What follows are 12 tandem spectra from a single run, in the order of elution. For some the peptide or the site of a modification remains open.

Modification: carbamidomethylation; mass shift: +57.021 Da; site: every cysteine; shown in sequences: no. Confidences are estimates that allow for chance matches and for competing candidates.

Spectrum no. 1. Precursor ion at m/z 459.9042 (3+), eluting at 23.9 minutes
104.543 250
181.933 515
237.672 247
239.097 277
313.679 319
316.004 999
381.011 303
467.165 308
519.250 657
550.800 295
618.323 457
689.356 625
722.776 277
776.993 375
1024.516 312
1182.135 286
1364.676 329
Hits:
#1 M[Oxidation]KNAQVAVEQSR as its M+1 isotope [0.90]
Chemical formula: C55H97N19O20S | Calculated monoisotopic mass: 1375.6878 Da | Bonds covered: 3 of 11 | Residues the ladder does not order: M1-V6, E9-R12
Annotation: 519.250 = y4 | 618.323 = y5 | 689.356 = y6

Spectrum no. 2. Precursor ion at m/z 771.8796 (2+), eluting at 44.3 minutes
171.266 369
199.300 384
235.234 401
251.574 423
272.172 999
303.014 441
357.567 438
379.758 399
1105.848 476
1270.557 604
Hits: unassigned

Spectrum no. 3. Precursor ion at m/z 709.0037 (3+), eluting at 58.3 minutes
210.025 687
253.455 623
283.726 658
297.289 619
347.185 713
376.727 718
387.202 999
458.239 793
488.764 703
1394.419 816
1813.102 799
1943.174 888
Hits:
#1 HNIKAEVEQDSASQEAPDR as its M+1 isotope [0.60]
Annotation: 347.185 = b6^2+ | 387.202 = y3 | 458.239 = y4

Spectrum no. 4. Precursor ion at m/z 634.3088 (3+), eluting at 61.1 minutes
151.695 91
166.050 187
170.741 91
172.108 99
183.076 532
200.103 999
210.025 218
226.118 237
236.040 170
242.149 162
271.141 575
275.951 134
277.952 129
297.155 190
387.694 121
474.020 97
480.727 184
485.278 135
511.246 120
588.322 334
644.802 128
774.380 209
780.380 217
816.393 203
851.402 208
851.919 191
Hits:
#1 AQAATAVAAADADADAERGR [0.90]
Chemical formula: C75H125N27O31 | Calculated monoisotopic mass: 1899.9035 Da | Bonds covered: 7 of 19 | Peptide ends: one end was not made by the enzyme | Residues the ladder does not order: A1-Q2, T5-V7, A8-D11, A12-D13, A14-D15, A16-R20
Annotation: 172.108 = a2 | 183.076 = b2-NH3 | 200.103 = b2 | 242.149 = internal AVA | 271.141 = b3 | 387.694 = y7^2+ | 480.727 = y9^2+ | 588.322 = y5 | 644.802 = y13^2+ | 774.380 = y7 | 780.380 = y16^2+ | 851.402 = y18^2+

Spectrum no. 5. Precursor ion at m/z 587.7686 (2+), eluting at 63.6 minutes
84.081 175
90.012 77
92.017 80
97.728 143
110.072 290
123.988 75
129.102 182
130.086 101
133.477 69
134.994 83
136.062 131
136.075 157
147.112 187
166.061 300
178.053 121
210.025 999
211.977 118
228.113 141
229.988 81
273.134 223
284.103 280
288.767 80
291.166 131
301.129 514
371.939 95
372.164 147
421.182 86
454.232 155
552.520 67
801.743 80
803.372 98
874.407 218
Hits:
#1 YHAWYYGSK [0.99]
Chemical formula: C58H71N13O14 | Calculated monoisotopic mass: 1173.5243 Da | Bonds covered: 5 of 8 | Peptide ends: one end was not made by the enzyme | Residues the ladder does not order: Y1-H2, W4-Y5, G7-S8
Annotation: 84.081 = Imm-K-NH3 | 110.072 = Imm-H | 129.102 = y1-H2O | 130.086 = y1-NH3 | 136.075 = Imm-Y | 147.112 = y1 | 273.134 = a2 | 291.166 = y3 | 301.129 = b2 | 372.164 = b3 | 454.232 = y4 | 803.372 = y6 | 874.407 = y7

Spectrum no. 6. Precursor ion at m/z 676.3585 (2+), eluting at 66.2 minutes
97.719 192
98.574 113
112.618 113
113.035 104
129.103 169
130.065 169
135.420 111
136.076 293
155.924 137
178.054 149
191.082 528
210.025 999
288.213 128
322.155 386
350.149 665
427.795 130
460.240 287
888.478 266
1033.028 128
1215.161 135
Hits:
#1 YWLTAGAKPTDK as its M+1 isotope [0.85]
Chemical formula: C63H95N15O18 | Calculated monoisotopic mass: 1349.6980 Da | Bonds covered: 3 of 11 | Residues the ladder does not order: Y1-W2, T4-K8, P9-K12
Annotation: 129.103 = y1-H2O | 136.076 = Imm-Y | 322.155 = a2 | 350.149 = b2 | 460.240 = y4 | 888.478 = y9

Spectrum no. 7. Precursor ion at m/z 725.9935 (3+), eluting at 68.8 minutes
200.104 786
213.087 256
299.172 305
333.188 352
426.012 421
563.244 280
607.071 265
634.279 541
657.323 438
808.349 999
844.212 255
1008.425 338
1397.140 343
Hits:
#1 AQVETQPDGELAESSADDASR [0.90]
Chemical formula: C86H138N26O40 | Calculated monoisotopic mass: 2174.9564 Da | Bonds covered: 8 of 20 | Peptide ends: one end was not made by the enzyme | Residues the ladder does not order: A1-Q2, E4-Q6, P7-L11, A12-E13, A19-R21
Annotation: 200.104 = b2 | 213.087 = internal PD | 299.172 = b3 | 333.188 = y3 | 563.244 = y5 | 634.279 = y6 | 657.323 = b6 | 808.349 = y8 | 1008.425 = y10

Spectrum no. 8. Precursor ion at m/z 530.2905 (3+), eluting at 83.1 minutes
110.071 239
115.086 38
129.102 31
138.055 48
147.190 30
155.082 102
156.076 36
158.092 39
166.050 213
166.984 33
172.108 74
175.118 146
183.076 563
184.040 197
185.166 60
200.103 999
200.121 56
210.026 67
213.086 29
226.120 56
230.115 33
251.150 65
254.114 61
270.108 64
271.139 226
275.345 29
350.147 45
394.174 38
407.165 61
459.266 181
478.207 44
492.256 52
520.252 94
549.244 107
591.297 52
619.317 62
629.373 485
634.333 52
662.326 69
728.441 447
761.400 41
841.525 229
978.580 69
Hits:
#1 AQAAGPDHLVGLGNLR [0.99]
Chemical formula: C68H113N23O21 | Calculated monoisotopic mass: 1587.8481 Da | Bonds covered: 8 of 15 | Peptide ends: one end was not made by the enzyme | Residues the ladder does not order: A1-Q2, A4-D7, G11-L12, G13-L15
Annotation: 110.071 = Imm-H | 155.082 = internal GP | 158.092 = y1-NH3 | 172.108 = a2 | 175.118 = y1 | 183.076 = b2-NH3 | 200.103 = b2 | 213.086 = internal PD | 226.120 = internal AGP | 251.150 = internal HL | 254.114 = b3-NH3 | 270.108 = internal GPD | 271.139 = b3 | 350.147 = internal PDH | 407.165 = internal GPDH | 459.266 = y4 | 619.317 = internal PDHLVG | 629.373 = y6 | 728.441 = y7 | 841.525 = y8 | 978.580 = y9

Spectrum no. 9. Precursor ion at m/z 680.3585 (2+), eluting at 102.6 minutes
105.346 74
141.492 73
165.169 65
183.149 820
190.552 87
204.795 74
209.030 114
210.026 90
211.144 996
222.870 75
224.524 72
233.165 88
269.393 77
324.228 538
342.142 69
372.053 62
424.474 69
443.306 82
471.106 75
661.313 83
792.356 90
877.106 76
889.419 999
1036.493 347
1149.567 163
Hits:
#1 PIIFPMSNPTSR [0.90]
Chemical formula: C61H98N16O17S | Calculated monoisotopic mass: 1358.7017 Da | Bonds covered: 5 of 11 | Residues the ladder does not order: P1-I2, S7-R12
Annotation: 183.149 = a2 | 211.144 = b2 | 324.228 = b3 | 661.313 = y6 | 792.356 = y7 | 889.419 = y8 | 1036.493 = y9 | 1149.567 = y10

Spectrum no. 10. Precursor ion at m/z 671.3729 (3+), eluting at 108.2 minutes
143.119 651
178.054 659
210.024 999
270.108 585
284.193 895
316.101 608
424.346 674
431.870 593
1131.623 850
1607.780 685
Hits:
#1 GLLEPGDVVGPAAGGAAYLRK as its M+1 isotope [0.60]
Annotation: 143.119 = a2 | 270.108 = internal PGD | 284.193 = b3 | 1131.623 = y12

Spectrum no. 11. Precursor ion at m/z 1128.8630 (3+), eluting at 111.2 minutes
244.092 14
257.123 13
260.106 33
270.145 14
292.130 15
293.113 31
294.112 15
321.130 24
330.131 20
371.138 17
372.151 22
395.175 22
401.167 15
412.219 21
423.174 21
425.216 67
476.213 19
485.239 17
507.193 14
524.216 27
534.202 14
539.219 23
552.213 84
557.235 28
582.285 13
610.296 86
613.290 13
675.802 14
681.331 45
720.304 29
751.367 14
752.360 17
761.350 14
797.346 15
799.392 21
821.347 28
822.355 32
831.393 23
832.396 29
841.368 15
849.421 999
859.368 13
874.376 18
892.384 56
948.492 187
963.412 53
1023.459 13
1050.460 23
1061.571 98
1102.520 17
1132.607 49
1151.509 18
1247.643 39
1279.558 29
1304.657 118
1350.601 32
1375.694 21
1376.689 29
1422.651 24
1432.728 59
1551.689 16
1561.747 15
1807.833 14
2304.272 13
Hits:
#1 MGAYEP[Oxidation]ATAASTGAAAEEAGGAGAGDALVPAAGGASYR as its M+1 isotope [0.90]
Chemical formula: C141H219N41O54S | Calculated monoisotopic mass: 3382.5372 Da | Bonds covered: 15 of 37 | Residues the ladder does not order: M1-A3, P6-A22, G33-A35, S36-R38
Annotation: 244.092 = internal AGD | 257.123 = internal AGGA | 260.106 = b3 | 292.130 = internal GAY | 293.113 = internal YE | 330.131 = internal AEE | 395.175 = a4 | 401.167 = internal AAEE | 423.174 = b4 | 425.216 = y3 | 524.216 = a5 | 534.202 = b5-H2O | 552.213 = b5 | 610.296 = y6 | 681.331 = y7 | 752.360 = y8 | 832.396 = y9-NH3 | 849.421 = y9 | 948.492 = y10 | 1061.571 = y11 | 1132.607 = y12 | 1247.643 = y13 | 1304.657 = y14 | 1375.694 = y15 | 1376.689 = y15 isotope | 1432.728 = y16

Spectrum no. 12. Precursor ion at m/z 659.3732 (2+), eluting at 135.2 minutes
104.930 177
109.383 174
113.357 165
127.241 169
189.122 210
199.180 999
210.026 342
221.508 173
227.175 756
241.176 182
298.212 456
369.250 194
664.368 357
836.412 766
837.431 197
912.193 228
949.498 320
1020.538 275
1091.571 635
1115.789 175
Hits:
#1 LLAALGDTGPVVGL and a sodium ion in place of a proton (+21.982 Da), position not fixed by the fragments [0.40]
Annotation: 189.122 = y2 | 199.180 = a2 | 227.175 = b2 | 298.212 = b3 | 369.250 = b4 | 836.412 = y9 | 949.498 = y10 | 1020.538 = y11 | 1091.571 = y12

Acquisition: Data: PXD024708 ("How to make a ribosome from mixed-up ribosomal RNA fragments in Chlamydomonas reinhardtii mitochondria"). Sample source (organism): Chlamydomonas reinhardtii. Proteins were subjected to digestion with trypsin. Acquisition was done on Q Exactive.